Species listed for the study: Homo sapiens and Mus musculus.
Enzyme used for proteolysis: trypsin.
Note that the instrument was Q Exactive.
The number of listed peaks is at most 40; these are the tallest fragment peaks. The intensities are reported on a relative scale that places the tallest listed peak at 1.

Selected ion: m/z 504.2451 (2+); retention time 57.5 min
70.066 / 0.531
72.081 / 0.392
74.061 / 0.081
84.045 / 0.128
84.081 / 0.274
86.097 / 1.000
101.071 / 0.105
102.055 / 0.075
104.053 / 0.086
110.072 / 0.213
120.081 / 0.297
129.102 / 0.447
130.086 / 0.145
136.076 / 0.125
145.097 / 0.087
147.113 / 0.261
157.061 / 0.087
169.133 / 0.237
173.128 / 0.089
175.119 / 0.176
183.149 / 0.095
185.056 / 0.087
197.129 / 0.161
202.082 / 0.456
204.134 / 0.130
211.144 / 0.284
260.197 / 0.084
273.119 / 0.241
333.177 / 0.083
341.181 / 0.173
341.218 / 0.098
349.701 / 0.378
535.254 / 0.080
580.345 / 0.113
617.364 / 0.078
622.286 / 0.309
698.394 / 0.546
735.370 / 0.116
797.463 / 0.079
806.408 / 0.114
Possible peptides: {"SNALSAMEGK": "99%"}
Elemental formula: C40H70N12O16S; Precursor error: +0.3 ppm; Matched intensity: 47%; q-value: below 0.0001; Protein: Protein fantom (RPGRIP1L, Q68CZ1); Protein positions: 279-288; Measured neutral mass: 1006.476 Da; Order not fixed by the main ion series: S1-N2, A6-M7
Marked peaks:
70.066 / 0.531 ?
72.081 / 0.392 ?
74.061 / 0.081 ?
84.045 / 0.128 imm. E-H2O
84.081 / 0.274 imm. K-NH3
86.097 / 1.000 imm. L/I
101.071 / 0.105 ?
102.055 / 0.075 imm. E
104.053 / 0.086 imm. M
110.072 / 0.213 ?
120.081 / 0.297 ?
129.102 / 0.447 y1-H2O
130.086 / 0.145 y1-NH3
136.076 / 0.125 ?
145.097 / 0.087 ?
147.113 / 0.261 y1
157.061 / 0.087 ?
169.133 / 0.237 ?
173.128 / 0.089 ?
175.119 / 0.176 ?
183.149 / 0.095 ?
185.056 / 0.087 b2-NH3
197.129 / 0.161 ?
202.082 / 0.456 b2
204.134 / 0.130 y2
211.144 / 0.284 ?
260.197 / 0.084 ?
273.119 / 0.241 b3
333.177 / 0.083 y3
341.181 / 0.173 ?
341.218 / 0.098 ?
349.701 / 0.378 ?
535.254 / 0.080 y5
580.345 / 0.113 ?
617.364 / 0.078 ?
622.286 / 0.309 y6
698.394 / 0.546 ?
735.370 / 0.116 y7
797.463 / 0.079 ?
806.408 / 0.114 y8